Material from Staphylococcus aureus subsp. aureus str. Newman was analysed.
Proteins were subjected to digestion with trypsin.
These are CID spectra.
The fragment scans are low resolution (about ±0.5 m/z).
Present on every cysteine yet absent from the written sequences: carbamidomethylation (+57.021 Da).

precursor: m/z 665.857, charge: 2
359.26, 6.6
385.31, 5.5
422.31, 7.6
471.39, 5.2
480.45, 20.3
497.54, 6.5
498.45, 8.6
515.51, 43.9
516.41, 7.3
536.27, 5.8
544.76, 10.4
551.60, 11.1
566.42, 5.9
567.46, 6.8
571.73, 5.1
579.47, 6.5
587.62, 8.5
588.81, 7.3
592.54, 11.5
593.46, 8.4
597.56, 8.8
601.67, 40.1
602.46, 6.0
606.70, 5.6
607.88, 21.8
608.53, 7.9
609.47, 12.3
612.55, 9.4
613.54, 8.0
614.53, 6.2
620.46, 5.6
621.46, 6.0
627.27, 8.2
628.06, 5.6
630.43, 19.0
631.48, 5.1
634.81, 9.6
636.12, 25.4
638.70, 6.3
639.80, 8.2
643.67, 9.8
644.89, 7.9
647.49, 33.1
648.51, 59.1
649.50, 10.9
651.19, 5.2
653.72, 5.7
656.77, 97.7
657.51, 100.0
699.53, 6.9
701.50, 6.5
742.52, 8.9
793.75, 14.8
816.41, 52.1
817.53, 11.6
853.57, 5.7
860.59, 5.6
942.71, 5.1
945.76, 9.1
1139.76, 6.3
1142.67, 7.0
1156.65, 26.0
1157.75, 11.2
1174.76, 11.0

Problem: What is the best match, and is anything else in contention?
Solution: KNESLEDALRR
P(correct): 99%
Not ruled out: -

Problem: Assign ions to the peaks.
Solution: 480.45 -> y8²⁺, 498.45 -> y4-NH3, 515.51 -> y4, 516.41 -> y4 iso1, 544.76 -> y9²⁺, 601.67 -> y10²⁺, 630.43 -> y5, 631.48 -> y5 iso1, 656.77 -> p-H2O²⁺, 701.50 -> b6, 742.52 -> y6-NH3, 816.41 -> b7, 817.53 -> b7 iso1, 1139.76 -> b10-NH3, 1156.65 -> b10, 1157.75 -> b10 iso1

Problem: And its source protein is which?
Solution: Small ribosomal subunit protein bS21 (rpsU, A6QHB8), residues 8 to 18.

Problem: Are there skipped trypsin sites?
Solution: Missed after K1 and R10; count 2.

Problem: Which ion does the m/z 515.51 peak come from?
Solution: m/z 515.51: y4, the last 4 residues (ALRR), charge 1+.

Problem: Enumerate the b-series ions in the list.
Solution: b6, b7 and b10.